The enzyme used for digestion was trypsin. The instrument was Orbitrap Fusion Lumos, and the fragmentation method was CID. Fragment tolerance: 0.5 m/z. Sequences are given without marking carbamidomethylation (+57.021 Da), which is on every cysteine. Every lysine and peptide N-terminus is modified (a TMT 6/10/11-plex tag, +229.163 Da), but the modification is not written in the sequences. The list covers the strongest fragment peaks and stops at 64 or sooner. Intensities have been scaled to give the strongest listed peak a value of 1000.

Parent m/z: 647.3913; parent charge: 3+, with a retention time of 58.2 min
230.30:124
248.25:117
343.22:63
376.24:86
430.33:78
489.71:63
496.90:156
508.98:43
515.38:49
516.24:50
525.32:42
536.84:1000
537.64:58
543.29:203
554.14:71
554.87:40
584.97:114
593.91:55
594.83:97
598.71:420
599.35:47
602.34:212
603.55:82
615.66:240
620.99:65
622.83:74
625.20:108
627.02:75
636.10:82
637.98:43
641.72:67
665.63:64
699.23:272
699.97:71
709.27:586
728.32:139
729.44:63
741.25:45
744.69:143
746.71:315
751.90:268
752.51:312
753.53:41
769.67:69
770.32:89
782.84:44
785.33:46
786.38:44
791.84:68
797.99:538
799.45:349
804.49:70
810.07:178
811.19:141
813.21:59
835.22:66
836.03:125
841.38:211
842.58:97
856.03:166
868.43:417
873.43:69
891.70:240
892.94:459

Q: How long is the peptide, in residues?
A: 13 residues long.

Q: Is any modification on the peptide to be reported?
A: The answer is no.

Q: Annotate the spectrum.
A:
y1 376.24
y3 602.34
y7++ 536.84
y10++ 699.23
y12++ 799.45
b1 343.22
b2 430.33
b3 543.29
b6 868.43
b12++ 782.84
b3-H2O 525.32
a3 515.38

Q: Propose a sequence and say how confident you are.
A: ISIPLDSNLRPEK (99%)

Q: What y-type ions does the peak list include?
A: y1, y3, y7, y10 and y12.

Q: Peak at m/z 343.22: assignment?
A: The signal at m/z 343.22 is annotated b1: the first residue (I), charge 1+.